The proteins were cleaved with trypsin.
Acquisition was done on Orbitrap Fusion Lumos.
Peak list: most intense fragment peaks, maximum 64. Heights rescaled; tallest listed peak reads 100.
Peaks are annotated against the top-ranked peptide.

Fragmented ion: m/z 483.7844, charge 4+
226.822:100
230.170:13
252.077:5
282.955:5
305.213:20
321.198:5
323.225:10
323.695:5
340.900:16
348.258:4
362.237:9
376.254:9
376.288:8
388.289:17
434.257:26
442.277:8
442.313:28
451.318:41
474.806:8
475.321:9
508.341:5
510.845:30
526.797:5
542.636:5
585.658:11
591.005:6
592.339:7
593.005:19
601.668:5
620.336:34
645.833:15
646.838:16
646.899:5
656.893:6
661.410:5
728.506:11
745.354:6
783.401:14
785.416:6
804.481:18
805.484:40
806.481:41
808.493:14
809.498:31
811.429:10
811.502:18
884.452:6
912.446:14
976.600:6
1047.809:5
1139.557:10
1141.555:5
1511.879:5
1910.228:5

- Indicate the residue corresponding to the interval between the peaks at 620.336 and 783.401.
  The difference is 163.065, which corresponds to tyrosine (Y), residue mass 163.063.

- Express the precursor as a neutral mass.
  1931.108 Da, which is the difference m/z − 1.00728 multiplied by 4.

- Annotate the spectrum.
  451.318 [y1 +K[TMTpro]], 442.313 [y2^2+ +K[TMTpro]], 510.845 [y3^2+ +H], 340.900 [y3^3+], 656.893 [y5^2+ +YE], 434.257 [b1 +[TMTpro]-E], 620.336 [b2 +W], 783.401 [b3 +Y], 912.446 [b4 +E], 592.339 [a2], 884.452 [a4], 305.213 [intact tag]

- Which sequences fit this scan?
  {"[TMTpro]-EWYEHK[TMTpro]K[TMTpro]": "secure, 99%"}

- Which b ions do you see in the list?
  b1, b2, b3 and b4.

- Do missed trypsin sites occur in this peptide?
  The peptide has 1, after K6.